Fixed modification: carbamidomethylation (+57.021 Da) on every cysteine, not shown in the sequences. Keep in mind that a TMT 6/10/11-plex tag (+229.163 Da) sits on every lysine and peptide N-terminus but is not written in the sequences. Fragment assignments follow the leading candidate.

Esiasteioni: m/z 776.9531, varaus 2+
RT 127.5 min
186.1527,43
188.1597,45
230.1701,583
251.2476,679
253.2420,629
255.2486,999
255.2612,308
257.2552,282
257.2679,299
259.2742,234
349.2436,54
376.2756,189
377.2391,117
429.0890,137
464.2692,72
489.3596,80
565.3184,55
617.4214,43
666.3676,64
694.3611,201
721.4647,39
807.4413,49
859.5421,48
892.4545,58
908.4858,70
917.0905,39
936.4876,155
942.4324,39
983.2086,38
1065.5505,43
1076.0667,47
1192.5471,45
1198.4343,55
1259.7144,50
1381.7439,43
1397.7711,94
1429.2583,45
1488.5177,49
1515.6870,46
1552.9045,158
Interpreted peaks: [(376.2756, "y(1) +K"), (489.3596, "y(2) +L"), (617.4214, "y(3) +Q"), (859.5421, "y(5) +LE"), (377.2391, "b(1) +F"), (464.2692, "b(2) +S"), (565.3184, "b(3) +T"), (694.3611, "b(4) +E"), (807.4413, "b(5) +L"), (936.4876, "b(6) +E"), (349.2436, "a(1)"), (666.3676, "a(4)"), (1552.9045, "prec"), (230.1701, "whole tag")]
Putative IDs:
  FSTELEQLK: firm
PTMs: only the fixed ones
Molecular formula: C65[13C]8H119N13[15N]2O21
Mass error: +0.2 ppm
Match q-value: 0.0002
Stretches of unproven order: none

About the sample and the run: organism=Cyprinodon variegatus. Sample details: run type: fraction series; material: liver; sex: male; TMT mix: 5 ethinyl estradiol 100 ng/L pools and 5 solvent control (DMSO) pools; time: 7 days exposure. The peptides result from digestion with trypsin. Acquired on LTQ Orbitrap Elite.